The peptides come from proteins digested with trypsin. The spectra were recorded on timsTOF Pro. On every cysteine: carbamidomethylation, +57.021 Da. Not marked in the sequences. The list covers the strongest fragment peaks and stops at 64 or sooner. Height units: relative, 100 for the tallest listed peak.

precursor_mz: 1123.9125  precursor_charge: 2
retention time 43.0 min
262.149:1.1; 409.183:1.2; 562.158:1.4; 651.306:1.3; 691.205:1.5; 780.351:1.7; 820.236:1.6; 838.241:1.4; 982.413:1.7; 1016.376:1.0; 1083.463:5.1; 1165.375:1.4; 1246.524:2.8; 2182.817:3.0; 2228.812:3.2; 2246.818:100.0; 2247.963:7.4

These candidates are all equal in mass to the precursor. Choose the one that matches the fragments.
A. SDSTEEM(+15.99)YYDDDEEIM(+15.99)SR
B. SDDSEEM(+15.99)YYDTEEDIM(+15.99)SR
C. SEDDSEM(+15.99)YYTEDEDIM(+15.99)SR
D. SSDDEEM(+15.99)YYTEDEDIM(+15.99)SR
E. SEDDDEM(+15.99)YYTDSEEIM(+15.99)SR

The answer is E. b and y ions matched: 4 for A, 2 for B, 2 for C, 2 for D and 10 for E.

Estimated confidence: confident, 99%
Annotation:
262.149,y2+
409.183,y3+
651.306,y5+
780.351,y6+
982.413,y8+
1083.463,y9+
1246.524,y10+
562.158,b5+
691.205,b6+
838.241,b7+
820.236,b7-H2O+
2246.818,p+